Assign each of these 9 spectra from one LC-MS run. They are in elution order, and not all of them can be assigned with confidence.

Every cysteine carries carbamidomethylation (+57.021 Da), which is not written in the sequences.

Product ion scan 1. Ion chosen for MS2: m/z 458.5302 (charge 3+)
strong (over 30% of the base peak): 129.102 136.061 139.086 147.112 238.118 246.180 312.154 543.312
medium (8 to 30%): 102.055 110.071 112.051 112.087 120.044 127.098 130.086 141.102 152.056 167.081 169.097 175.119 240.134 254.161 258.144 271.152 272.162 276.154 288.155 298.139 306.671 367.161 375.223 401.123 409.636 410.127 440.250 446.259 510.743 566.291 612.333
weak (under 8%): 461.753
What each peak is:
mz,ion
129.102,y1-18
147.112,y1
238.118,b3-98
543.312,y5
246.180,y2
130.086,y1-17
167.081,b2-98
612.333,y6-98
272.162,y5(2+)
306.671,y6-98(2+)
102.055,imm. E
298.139,internal-PAE
367.161,b4-98
566.291,b6-98
446.259,y4
510.743,y9-18(2+)
375.223,y3
Candidate: S(+79.97)PAEAKS(+79.97)PAEVK 99%
Mass error: +0.8 ppm
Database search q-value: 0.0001

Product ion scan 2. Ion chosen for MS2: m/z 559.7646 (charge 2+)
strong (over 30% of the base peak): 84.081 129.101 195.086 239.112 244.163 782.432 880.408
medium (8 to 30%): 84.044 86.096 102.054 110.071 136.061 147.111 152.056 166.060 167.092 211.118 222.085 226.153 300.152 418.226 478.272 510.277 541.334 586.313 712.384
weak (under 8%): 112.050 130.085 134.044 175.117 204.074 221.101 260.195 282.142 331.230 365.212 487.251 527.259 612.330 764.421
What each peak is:
mz,ion
239.112,b2
782.432,y8-98
129.101,y1-18
880.408,y8
84.081,imm. K-17
147.111,y1
418.226,y4
586.313,y6-98
211.118,a2
110.071,imm. H
130.085,y1-17
221.101,b2-18
487.251,y5-98
Candidate: THPVVS(+79.97)PSSK 95%
Mass error: -2.0 ppm
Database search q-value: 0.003

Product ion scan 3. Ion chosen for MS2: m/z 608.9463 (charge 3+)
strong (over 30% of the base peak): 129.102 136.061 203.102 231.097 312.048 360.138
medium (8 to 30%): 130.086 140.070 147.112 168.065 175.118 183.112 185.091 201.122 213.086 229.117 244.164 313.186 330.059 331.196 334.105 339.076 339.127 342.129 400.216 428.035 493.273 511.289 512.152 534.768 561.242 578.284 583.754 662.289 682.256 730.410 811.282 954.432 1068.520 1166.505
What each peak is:
mz,ion
203.102,a2
231.097,b2
129.102,y1-18
360.138,b3
201.122,internal-LS
534.768,y11-98(2+)
583.754,y11(2+)
331.196,y3
213.086,b2-18
185.091,internal-SP
313.186,y3-18
147.112,y1
578.284,y12-98(2+)
1068.520,y11-98
229.117,internal-EV
730.410,y7
183.112,internal-LS-18
400.216,y4-18
1166.505,y11
954.432,y9
130.086,y1-17
342.129,b3-18
Candidate: TEEVLSPDGS(+79.97)PSKSPSK 75%; else TEEVLSPDGSPSKS(+79.97)PSK 20%

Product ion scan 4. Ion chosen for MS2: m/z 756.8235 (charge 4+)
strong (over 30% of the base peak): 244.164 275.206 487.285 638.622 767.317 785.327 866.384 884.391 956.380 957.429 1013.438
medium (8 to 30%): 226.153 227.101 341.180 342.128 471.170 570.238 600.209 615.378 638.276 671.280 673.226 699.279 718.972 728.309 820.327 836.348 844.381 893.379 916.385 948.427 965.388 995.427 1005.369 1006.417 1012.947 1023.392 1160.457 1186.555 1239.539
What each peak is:
mz,ion
957.429,y16-98(2+)
785.327,b7
275.206,y2
884.391,b8
767.317,b7-18
1013.438,b9
487.285,y4
866.384,b8-18
728.309,internal-PEDEEK
471.170,internal-PEDE
1006.417,y16(2+)
342.128,internal-PED
995.427,b9-18
227.101,internal-PE
699.279,internal-PEDEVE
226.153,internal-KP
341.180,internal-KPD
671.280,y16(3+)
638.276,b6-18
844.381,y14-98(2+)
570.238,internal-PEDEV
1186.555,y10-98
1239.539,b11
600.209,internal-PEDEE
615.378,y5
Candidate: EGKPEDEVEPEDEEKS(+79.97)DEEEKPDKK 90%
Mass error: -0.2 ppm
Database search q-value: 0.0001

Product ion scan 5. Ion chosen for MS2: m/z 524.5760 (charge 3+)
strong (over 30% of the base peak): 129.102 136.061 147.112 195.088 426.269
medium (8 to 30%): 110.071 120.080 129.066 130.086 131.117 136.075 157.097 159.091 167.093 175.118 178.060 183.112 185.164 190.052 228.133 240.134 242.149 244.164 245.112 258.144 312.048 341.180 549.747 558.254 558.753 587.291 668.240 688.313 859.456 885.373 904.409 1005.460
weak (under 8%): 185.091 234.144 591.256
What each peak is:
mz,ion
129.102,y1-18
147.112,y1
228.133,b3
130.086,y1-17
110.071,imm. H
1005.460,y9-98
904.409,y8-98
587.291,y5-98
129.066,b2
120.080,imm. F
668.240,y5-17
234.144,y2
Candidate: AGVIQTSTEHS(+79.97)FSK 75%; else AGVIQTS(+79.97)TEHSFSK 15%; else AGVIQTST(+79.97)EHSFSK 5%

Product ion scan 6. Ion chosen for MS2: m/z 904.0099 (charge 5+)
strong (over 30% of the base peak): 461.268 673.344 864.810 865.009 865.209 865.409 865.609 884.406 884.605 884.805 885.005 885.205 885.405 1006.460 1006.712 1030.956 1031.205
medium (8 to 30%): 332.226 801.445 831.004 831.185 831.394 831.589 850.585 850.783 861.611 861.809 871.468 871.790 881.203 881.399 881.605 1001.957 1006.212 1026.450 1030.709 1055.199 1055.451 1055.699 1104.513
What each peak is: -
Candidate: unidentified

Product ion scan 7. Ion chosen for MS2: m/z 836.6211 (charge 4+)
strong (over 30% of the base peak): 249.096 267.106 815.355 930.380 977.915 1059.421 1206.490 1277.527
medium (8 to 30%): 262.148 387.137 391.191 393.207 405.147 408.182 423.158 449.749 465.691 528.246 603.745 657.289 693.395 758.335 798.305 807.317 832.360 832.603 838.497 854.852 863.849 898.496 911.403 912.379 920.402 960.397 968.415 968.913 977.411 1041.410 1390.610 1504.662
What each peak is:
mz,ion
1206.490,y10
930.380,y8
1059.421,y9
815.355,y7
267.106,b2
1277.527,y11
249.096,b2-18
977.915,b18(2+) isotope
262.148,y2
528.246,y4
968.913,b18-18(2+) isotope
977.411,b18(2+)
657.289,y5
603.745,y10(2+)
408.182,y7(2+)
863.849,b16(2+)
758.335,y6
968.415,b18-18(2+)
854.852,b16-18(2+)
807.317,b15(2+)
920.402,b17(2+)
465.691,y8(2+)
1041.410,y9-18
391.191,y3
798.305,b15-18(2+)
1504.662,y13
423.158,b4-98
832.360,prec-17(4+)
912.379,y8-18
1390.610,y12
832.603,prec-17(4+) isotope
Candidate: EHSS(+79.97)PSNSGTQHVQGIINLAFEDGTEHESR 50%; else EHSSPSNS(+79.97)GTQHVQGIINLAFEDGTEHESR 15%; else EHS(+79.97)SPSNSGTQHVQGIINLAFEDGTEHESR 15%; else EHSSPS(+79.97)NSGTQHVQGIINLAFEDGTEHESR 10%

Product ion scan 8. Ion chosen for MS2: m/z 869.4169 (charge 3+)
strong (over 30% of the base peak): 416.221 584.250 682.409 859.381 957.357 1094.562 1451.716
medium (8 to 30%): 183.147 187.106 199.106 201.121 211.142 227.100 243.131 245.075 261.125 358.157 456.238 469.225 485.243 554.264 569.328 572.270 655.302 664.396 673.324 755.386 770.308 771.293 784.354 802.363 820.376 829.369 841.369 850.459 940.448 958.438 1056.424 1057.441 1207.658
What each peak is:
mz,ion
416.221,y4
859.381,y9-98
1094.562,b11
584.250,internal-PELED
957.357,y9
1451.716,b14
682.409,b7
1056.424,y10
227.100,internal-EP
569.328,b6
958.438,y10-98
850.459,b9-18
771.293,y7
358.157,internal-LED
1207.658,b12
673.324,y7-98
243.131,internal-EL
572.270,y6-98
183.147,a2
802.363,y8-98
245.075,internal-ED
469.225,internal-EPEL
664.396,b7-18
199.106,internal-EP-28
211.142,b2
485.243,y5-98
456.238,b5
Candidate: LPSGTLIGEPELEDVVGETSS(+79.97)PGSR 95%
Mass error: +4.9 ppm
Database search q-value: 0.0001

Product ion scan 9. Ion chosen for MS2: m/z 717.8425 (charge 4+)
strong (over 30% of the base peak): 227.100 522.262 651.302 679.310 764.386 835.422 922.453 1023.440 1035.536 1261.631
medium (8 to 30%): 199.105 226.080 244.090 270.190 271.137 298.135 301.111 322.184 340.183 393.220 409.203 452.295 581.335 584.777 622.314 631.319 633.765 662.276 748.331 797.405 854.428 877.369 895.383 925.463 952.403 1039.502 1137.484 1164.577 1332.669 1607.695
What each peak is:
mz,ion
651.302,y5
922.453,y8
764.386,y6
1261.631,y11
227.100,internal-PE
835.422,y7
522.262,y4
1023.440,b9
1035.536,y9
679.310,b5
952.403,b8
631.319,y11(2+)
393.220,y3
925.463,b9-98
340.183,internal-PEL
633.765,b11(2+)
270.190,b2
199.105,internal-PE-28
854.428,b8-98
244.090,internal-NE
322.184,y2
1137.484,b10
1164.577,y10
748.331,b6-18
581.335,b5-98
877.369,b7-18
452.295,b4-98
895.383,b7
662.276,b12(2+)
271.137,internal-GAAA
622.314,y11-18(2+)
584.777,b11-98(2+)
1332.669,y12
226.080,internal-NE-18
1607.695,b16
1039.502,b10-98
298.135,internal-APE
301.111,internal-NEG
797.405,b7-98
Candidate: RLS(+79.97)LESEGANEGAAAAPELSALEEAFR 99%
Mass error: +2.5 ppm
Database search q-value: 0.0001

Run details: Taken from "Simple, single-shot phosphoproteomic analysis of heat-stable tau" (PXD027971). Organisms in this study: Macaca mulatta and Rattus norvegicus. For digestion, trypsin was used. For these measurements the instrument was Q Exactive.